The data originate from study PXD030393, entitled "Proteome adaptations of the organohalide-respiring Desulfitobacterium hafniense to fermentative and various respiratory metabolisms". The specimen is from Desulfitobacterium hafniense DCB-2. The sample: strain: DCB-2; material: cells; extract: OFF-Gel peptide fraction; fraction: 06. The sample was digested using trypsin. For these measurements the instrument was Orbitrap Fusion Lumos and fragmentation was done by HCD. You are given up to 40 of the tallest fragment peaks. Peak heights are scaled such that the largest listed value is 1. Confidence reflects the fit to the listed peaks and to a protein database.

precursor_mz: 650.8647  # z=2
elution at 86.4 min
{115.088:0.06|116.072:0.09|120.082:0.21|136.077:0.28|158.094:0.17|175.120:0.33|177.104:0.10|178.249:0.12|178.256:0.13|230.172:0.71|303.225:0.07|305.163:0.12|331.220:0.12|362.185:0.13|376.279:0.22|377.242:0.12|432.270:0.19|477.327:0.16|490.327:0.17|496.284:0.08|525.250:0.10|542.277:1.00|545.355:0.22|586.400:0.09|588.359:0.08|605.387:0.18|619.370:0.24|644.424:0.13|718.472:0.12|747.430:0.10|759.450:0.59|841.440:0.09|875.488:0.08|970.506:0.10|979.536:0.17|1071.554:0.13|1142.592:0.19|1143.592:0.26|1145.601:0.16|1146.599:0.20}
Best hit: (tmt)-TTLVDYGFR
Reliability: confident
Also possible: -
Modifications: a TMT 6/10/11-plex tag on the N-terminus
Formula: C57[13C]4H94N13[15N]O17
Precursor mass error: +9.4 ppm
Explained intensity: 59%
Bonds covered: 7 of 8
From protein: UvrABC system protein B (uvrB, B8FYX8)
Location: 357-365
Protein's organism: Desulfitobacterium hafniense
Observed mass: 1299.715 Da
Matched peaks:
mz,ion
175.12,y1
542.28,y4
970.51,y8
331.22,b1
432.27,b2
545.36,b3
644.42,b4
759.45,b5
979.54,b7
158.09,y1-NH3
305.16,y2-NH3
362.19,y3-NH3
525.25,y4-NH3
303.23,a1
120.08,immonium F
136.08,immonium Y
230.17,intact tag